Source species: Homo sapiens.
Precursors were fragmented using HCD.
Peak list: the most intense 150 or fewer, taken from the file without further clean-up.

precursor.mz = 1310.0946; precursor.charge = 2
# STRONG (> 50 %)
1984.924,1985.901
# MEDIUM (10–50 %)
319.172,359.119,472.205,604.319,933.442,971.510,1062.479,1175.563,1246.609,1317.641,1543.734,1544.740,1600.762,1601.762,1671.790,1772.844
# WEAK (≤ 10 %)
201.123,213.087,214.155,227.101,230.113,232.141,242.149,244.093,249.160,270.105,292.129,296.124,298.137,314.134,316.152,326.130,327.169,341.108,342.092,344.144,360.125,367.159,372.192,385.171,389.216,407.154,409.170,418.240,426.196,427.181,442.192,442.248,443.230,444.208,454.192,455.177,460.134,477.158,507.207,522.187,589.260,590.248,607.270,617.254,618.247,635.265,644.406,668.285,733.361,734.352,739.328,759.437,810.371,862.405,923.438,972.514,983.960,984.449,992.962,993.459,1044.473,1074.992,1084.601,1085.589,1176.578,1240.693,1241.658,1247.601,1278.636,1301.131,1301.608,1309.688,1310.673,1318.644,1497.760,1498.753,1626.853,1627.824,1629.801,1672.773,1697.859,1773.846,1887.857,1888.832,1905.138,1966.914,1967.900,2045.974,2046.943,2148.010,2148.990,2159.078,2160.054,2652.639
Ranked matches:
* QDDLYPDTAGPEAALEAEEWVSGR - secure
Modifications: none
Formula: C113H167N29O43
Bond coverage: 20 of 23
Source protein: Coronin-1B (CORO1B, Q9BR76)
Position in protein: 360-383
Taxon: Homo sapiens
Interpreted peaks: y19+ = 1984.924, y15+ = 1600.762, b3+ = 359.119, y15+ 13C = 1601.762, y14+ = 1543.734, y17+ = 1772.844, b4+ = 472.205, y8+ = 933.442, y11+ = 1246.609, y16+ = 1671.790, y3+ = 319.172, y10+ = 1175.563, y12+ = 1317.641, y14+ 13C = 1544.740, y5+ = 604.319, y9+ = 1062.479, y17+ 13C = 1773.846, a4+ = 444.208, y6+ = 733.361, b4-H2O+ = 454.192, b4-NH3+ = 455.177, b3-H2O+ = 341.108, int. PDT = 314.134, b3-NH3+ = 342.092, b2+ = 244.093, a5+ = 607.270, y4+ = 418.240, b5-H2O+ = 617.254, y19++ = 992.962, y19-H2O+ = 1966.914, int. DDL = 344.144, y7+ = 862.405, y11+ 13C = 1247.601, int. PD = 213.087, b5+ = 635.265, int. PDT-H2O = 296.124, y12+ 13C = 1318.644, y19++ 13C = 993.459, int. PDTAG = 442.192, y18+ = 1887.857, y2+ = 232.141, int. DDLY = 507.207, y19-H2O++ = 983.960, int. PDTA = 385.171, y19-NH3++ = 984.449, y9-H2O+ = 1044.473, int. PEA = 298.137, int. TAG = 230.113, b3+ 13C = 360.125, int. PE = 227.101